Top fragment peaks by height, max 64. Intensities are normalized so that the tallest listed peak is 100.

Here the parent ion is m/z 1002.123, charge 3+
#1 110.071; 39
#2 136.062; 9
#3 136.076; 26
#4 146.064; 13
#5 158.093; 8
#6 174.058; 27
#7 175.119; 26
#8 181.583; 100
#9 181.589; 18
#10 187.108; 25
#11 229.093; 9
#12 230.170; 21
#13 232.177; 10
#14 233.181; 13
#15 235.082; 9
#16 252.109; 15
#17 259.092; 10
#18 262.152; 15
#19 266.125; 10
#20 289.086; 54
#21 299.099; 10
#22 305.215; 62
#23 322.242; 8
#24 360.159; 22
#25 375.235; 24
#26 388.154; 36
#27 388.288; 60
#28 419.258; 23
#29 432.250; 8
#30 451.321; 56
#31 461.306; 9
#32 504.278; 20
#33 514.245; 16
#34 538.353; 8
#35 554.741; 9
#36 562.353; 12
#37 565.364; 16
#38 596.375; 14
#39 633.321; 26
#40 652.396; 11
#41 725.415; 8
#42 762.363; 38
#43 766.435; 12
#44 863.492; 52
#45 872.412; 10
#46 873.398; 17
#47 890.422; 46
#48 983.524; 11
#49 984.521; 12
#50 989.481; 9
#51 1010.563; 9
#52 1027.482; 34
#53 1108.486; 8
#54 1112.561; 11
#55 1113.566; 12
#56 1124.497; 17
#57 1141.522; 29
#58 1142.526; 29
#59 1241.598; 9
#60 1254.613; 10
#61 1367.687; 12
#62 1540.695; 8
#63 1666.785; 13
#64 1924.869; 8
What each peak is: 110.071 [H immonium], 136.076 [Y immonium], 146.064 [a1], 158.093 [y1-NH3], 174.058 [b1], 175.119 [y1], 252.109 [int(NH)], 259.092 [int(EE)], 262.152 [y2], 266.125 [int(HQ)], 289.086 [b2], 305.215 [tag ion], 360.159 [a3], 375.235 [y3], 388.154 [b3], 504.278 [y4], 514.245 [y8++], 562.353 [int(K[TMTpro]E)], 596.375 [int(YK[TMTpro])], 633.321 [y5], 725.415 [int(YK[TMTpro]E)], 762.363 [y6], 872.412 [y7-H2O], 873.398 [y7-NH3], 890.422 [y7], 983.524 [b5], 984.521 [b5 isotope], 1027.482 [y8], 1112.561 [b6], 1113.566 [b6 isotope], 1124.497 [y9-NH3], 1141.522 [y9], 1142.526 [y9 isotope], 1241.598 [b7], 1254.613 [y10], 1367.687 [y11]
Leading candidate: [Acetyl]-MDVYK[TMTpro]EENS[Phospho]DLLNHQEEEISR 0.99
Matched intensity: 59%
Bond coverage: 17 of 20
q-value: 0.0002
Protein match: Transporter, putative (PF3D7_0305300, O97238)
Taxon: Plasmodium falciparum

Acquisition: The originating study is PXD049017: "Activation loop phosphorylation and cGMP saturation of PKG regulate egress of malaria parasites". Sample origin: Plasmodium falciparum 3D7. The proteins had been digested by trypsin. Peptides were fragmented with HCD and the spectra were recorded on Orbitrap Eclipse.